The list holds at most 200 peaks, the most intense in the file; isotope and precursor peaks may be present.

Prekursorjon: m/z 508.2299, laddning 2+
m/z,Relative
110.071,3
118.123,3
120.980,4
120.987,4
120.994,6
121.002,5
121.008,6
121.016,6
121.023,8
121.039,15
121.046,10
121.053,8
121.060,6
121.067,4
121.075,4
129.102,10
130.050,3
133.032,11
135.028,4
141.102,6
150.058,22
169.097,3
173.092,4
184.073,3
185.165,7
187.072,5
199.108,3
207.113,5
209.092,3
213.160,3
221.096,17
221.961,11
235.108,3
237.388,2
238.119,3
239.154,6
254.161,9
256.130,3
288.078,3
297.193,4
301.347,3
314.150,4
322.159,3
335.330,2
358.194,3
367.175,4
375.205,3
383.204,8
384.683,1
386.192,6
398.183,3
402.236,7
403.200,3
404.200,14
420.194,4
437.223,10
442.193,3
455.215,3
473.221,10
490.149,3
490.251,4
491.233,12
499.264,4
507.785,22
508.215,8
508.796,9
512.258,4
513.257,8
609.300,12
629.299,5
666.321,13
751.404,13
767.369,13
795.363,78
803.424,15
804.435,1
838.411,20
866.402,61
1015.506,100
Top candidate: RPEPEGEAM (high)
PTMs: none
Elemental formula: C41H66N12O16S
Calculated monoisotopic mass: 1014.4440 Da
Precursor mass error: +1.2 ppm
Share of listed intensity explained: 34%
Bond coverage: 6 of 8
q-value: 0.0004
Taxon: Homo sapiens
Residues whose order the peaks leave open: R1-P2, P4-E5
Assigned peaks: 150.058 (y1) | 221.096 (y2) | 254.161 (b2) | 383.204 (b3) | 609.300 (b5) | 666.321 (b6) | 795.363 (b7) | 398.183 (b7++) | 866.402 (b8) | 767.369 (a7) | 838.411 (a8)

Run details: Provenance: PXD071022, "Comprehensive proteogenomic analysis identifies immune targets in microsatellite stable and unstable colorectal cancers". Species: Homo sapiens. Conditions of this sample: material: primary tumor tissue (colon); clinical group: mucinous adenocarcinoma; extract: HLA class I peptides (W6/32 immunoprecipitation). The peptides were measured without protease digestion. Instrument used: Orbitrap Ascend.